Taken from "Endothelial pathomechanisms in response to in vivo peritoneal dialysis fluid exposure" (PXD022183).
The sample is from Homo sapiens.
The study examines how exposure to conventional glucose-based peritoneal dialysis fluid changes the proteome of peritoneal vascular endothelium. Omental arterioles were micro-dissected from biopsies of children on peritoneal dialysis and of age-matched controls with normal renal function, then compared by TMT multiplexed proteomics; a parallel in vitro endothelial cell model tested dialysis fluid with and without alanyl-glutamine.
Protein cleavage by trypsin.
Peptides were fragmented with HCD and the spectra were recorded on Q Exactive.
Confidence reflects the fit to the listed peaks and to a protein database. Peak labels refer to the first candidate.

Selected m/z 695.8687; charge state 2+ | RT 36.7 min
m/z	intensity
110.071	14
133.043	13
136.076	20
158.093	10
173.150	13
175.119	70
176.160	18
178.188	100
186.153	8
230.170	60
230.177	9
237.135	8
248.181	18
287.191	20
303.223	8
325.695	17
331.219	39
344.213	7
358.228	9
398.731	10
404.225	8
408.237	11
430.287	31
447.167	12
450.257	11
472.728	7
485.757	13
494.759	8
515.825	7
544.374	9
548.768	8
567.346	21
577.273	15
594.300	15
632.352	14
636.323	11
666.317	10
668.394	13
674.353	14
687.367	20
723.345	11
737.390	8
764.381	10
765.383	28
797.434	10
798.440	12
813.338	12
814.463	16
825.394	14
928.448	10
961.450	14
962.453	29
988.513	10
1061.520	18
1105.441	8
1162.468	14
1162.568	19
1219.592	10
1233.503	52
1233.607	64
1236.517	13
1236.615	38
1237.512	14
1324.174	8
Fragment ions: 110.07 [H immonium] | 158.09 [y1-NH3+] | 175.12 [y1+] | 230.17 [whole tag] | 303.22 [a1+] | 325.70 [b4-H2O++] | 331.22 [b1+] | 404.23 [y3+] | 430.29 [b2+] | 567.35 [b3+] | 577.27 [y4-NH3+] | 594.30 [y4+] | 668.39 [b4+] | 723.35 [y5+] | 797.43 [b5+] | 961.45 [y7+]
Possible peptides:
  [TMT6plex]-TVHTEW[Trp->Kynurenin]TQR: 0.90
Modifications: a TMT 6/10/11-plex tag on the N-terminus and oxidation to kynurenine on W6 | Elemental formula: C57[13C]4H96N17[15N]O19 | Precursor error: +1.8 ppm | Backbone bonds with an ion: 7 of 8 | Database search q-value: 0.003 | Source protein: Acylamino-acid-releasing enzyme (APEH, P13798) | Position in protein: 45-53 | Organism: Homo sapiens | Residues the ladder does not order: T7-Q8